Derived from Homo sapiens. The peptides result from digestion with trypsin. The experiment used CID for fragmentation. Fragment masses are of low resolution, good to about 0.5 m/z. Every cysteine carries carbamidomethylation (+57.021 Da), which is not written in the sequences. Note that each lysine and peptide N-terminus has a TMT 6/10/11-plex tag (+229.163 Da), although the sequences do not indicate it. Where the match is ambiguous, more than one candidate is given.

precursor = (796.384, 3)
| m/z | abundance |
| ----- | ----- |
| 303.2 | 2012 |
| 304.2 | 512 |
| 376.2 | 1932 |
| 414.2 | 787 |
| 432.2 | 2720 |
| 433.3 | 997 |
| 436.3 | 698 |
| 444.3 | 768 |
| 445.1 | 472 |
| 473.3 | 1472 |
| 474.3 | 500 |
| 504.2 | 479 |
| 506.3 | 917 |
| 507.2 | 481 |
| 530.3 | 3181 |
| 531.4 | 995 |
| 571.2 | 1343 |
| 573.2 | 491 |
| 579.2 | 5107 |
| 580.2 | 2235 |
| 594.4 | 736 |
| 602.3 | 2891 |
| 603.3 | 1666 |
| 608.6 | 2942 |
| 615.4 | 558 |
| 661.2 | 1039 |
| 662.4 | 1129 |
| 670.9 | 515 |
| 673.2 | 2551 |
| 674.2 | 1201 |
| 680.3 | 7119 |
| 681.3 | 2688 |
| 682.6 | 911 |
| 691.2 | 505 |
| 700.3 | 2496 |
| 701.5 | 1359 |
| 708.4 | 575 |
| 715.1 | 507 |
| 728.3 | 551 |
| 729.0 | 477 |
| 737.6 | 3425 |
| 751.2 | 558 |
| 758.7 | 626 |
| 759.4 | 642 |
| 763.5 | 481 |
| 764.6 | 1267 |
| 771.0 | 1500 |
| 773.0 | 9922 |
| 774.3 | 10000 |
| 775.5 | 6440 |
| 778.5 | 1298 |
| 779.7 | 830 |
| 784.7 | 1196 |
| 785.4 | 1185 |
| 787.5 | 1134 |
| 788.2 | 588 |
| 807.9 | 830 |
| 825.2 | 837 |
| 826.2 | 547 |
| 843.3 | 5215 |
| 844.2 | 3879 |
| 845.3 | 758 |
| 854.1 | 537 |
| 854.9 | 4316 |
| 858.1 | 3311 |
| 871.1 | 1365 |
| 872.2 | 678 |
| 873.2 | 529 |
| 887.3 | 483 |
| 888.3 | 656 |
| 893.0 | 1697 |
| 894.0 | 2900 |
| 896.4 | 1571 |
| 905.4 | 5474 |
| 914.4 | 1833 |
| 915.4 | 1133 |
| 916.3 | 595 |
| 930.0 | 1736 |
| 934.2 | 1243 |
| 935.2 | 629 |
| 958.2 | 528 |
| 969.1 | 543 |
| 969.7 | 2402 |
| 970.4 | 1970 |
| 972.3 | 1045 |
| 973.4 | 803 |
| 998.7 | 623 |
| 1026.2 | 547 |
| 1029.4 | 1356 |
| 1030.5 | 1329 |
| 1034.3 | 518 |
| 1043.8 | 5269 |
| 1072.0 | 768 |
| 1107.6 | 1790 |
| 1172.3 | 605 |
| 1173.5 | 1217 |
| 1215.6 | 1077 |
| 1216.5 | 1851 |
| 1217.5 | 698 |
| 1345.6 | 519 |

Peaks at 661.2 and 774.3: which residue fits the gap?
Measured gap 113.1 versus residue mass 113.1: a match to leucine or isoleucine (L/I).

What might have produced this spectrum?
{"QSTDLPTGWEEAYTFEGAR": 0.99}

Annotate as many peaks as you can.
303.2 y3 +GAR, 432.2 y4 +E, 579.2 y5 +F, 680.3 y6 +T, 843.3 y7 +Y, 914.4 y8 +A, 1172.3 y10 +EE, 708.4 y12²⁺ +GW, 661.2 b4, 774.3 b5 +L, 1029.4 b8 +PTG, 1215.6 b9 +W, 608.6 b9²⁺, 673.2 b10²⁺ +E, 737.6 b11²⁺ +E, 773.0 b12²⁺ +A, 905.4 b14²⁺ +YT, 414.2 y4-H2O, 854.9 b13²⁺ or y15-H2O²⁺, 972.3 b7 or y17²⁺, 433.3 y4 isotope, 580.2 y5 isotope, 681.3 y6 isotope, 915.4 y8 isotope